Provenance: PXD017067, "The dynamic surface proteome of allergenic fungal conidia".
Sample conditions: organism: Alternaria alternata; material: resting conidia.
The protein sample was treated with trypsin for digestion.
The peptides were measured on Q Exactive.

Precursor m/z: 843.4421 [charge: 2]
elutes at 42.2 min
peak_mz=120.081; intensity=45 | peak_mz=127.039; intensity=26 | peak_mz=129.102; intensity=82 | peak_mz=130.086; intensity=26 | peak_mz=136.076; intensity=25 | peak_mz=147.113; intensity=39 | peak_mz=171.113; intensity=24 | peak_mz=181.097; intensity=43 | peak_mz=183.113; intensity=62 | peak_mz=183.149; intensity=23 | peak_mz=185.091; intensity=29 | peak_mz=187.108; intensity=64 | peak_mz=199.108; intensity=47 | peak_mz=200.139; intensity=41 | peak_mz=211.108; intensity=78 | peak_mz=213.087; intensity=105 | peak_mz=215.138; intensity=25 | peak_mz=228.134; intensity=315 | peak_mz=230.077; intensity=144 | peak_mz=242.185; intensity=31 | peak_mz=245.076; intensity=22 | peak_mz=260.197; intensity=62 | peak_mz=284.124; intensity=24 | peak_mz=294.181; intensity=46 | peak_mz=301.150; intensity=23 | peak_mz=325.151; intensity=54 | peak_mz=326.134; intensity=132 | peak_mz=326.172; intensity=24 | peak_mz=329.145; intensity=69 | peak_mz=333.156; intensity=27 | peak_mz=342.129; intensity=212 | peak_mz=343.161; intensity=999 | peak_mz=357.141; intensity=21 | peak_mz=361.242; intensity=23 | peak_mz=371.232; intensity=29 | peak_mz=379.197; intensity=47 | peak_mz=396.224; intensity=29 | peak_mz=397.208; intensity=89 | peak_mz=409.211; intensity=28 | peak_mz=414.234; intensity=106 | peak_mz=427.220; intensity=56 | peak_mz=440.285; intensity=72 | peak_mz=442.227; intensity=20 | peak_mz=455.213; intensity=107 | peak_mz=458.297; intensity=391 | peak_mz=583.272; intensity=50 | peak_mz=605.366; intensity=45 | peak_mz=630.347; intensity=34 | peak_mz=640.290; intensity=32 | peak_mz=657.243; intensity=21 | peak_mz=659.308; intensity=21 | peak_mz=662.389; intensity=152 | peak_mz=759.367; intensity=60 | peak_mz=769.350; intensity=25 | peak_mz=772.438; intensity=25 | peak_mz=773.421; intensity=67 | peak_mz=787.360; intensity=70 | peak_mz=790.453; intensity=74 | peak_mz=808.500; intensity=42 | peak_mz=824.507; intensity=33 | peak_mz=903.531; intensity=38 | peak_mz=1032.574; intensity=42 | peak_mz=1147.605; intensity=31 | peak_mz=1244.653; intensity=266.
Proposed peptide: LNDVPDEIQGFPTIK 99%
Mods: none
Monoisotopic mass: 1684.8672 Da
Backbone bonds with an ion: 13 of 14
Measured neutral mass: 1684.870 Da
Peptide ends: one end was not made by the enzyme
Order taken from the database: L1-N2
Interpreted peaks:
120.081 imm(F)
129.102 y1-H2O
130.086 y1-NH3
147.113 y1
171.113 internal-PT-CO
181.097 internal-PT-H2O
185.091 internal-PD-CO
199.108 internal-PT
200.139 a2
211.108 b2-NH3
213.087 internal-PD
215.138 internal-TI
228.134 b2
230.077 internal-ND
242.185 y2-H2O
245.076 internal-DE
260.197 y2
325.151 b3-H2O
326.134 b3-NH3
329.145 internal-NDV
333.156 internal-QGF
342.129 internal-PDE
343.161 b3
361.242 y3
414.234 a4
440.285 y4-H2O
442.227 b4
455.213 internal-PDEI
458.297 y4
583.272 internal-PDEIQ
605.366 y5
640.290 internal-PDEIQG
662.389 y6
772.438 y7-H2O
773.421 y7-NH3
790.453 y7
903.531 y8
1032.574 y9
1147.605 y10
1244.653 y11